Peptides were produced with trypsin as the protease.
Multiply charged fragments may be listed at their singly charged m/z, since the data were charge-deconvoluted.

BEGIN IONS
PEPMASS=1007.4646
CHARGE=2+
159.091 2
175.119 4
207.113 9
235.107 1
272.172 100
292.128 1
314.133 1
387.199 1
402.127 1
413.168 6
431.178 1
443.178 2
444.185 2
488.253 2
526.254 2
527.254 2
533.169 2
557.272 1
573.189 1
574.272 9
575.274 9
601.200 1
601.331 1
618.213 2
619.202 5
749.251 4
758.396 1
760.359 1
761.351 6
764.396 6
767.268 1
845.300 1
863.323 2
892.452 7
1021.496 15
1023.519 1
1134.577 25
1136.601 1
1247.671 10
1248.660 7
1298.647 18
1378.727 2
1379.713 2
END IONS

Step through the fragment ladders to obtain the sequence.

Converting the precursor at m/z 1007.4646 (2+) to neutral mass gives 2012.915 Da.

y ions read from the C-terminal end; the starting point is water plus a proton (19.018):
y1 175.119: +156.101 = R
y2 272.172: +97.053 = P
y3 387.199: +115.027 = D
y4 488.253: +101.054 = T
y5 601.331: +113.078 = L/I
y6 764.396: +163.065 = Y
y7 892.452: +128.056 = Q
y8 1021.496: +129.044 = E
y9 1134.577: +113.081 = L/I
y10 1247.671: +113.094 = L/I
What remains between the final y ion and the whole peptide (MH+)? 766.25 = an unresolved gap

b ions in order from the N-terminus, measured from a proton (1.007):
b2 235.107: +234.100 = possibly A + Y, or F + S, or H + P
b3 292.128: +57.021 = G
b ion 767.268: +475.140 = an unresolved gap

Partial sequence: (234.100 Da)G(475.140 Da)LLEQYLTDPR. Read L as L or I.

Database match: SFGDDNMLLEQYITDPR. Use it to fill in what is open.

SF accounts for the 234.100 gap (calc. 234.100).
DDNM accounts for the 475.140 gap (calc. 475.137).
The whole peptide comes to 2012.915 Da, against 2012.915 measured.

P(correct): 99%
Ion assignments:
175.119	y1
207.113	a2
235.107	b2
272.172	y2
292.128	b3
314.133	internal TDP
387.199	y3
402.127	internal GDDN
488.253	y4
601.331	y5
618.213	b6-H2O
619.202	b6-NH3
749.251	b7-H2O
764.396	y6
767.268	b7
863.323	b8-NH3
892.452	y7
1021.496	y8
1134.577	y9
1247.671	y10